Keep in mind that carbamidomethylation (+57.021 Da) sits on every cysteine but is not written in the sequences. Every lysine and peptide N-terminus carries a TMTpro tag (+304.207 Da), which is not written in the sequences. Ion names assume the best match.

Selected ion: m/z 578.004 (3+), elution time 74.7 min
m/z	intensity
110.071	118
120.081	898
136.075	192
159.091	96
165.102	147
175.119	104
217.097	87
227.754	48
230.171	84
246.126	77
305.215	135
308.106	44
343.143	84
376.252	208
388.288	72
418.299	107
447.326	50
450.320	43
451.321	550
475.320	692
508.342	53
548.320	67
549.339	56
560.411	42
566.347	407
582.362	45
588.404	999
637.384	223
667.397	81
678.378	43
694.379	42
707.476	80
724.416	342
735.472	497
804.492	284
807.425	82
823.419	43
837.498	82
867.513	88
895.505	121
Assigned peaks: 451.321: y1 | 566.347: y2 | 637.384: y3 | 724.416: y4 | 837.498: y5 | 376.252: b1 | 475.320: b2 | 588.404: b3 | 735.472: b4 | 895.505: b5 | 447.326: a2 | 560.411: a3 | 707.476: a4 | 867.513: a5 | 308.106: FC internal | 120.081: immonium F | 305.215: cleaved tag
What it could be: {"AVIFCLSADK": "firm"}
Calculated monoisotopic mass: 1730.9886 Da | Bonds covered: 9 of 9 | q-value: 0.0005

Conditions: Species: Homo sapiens. Sample details: material: cells. Digested with trypsin. Frag. method: HCD.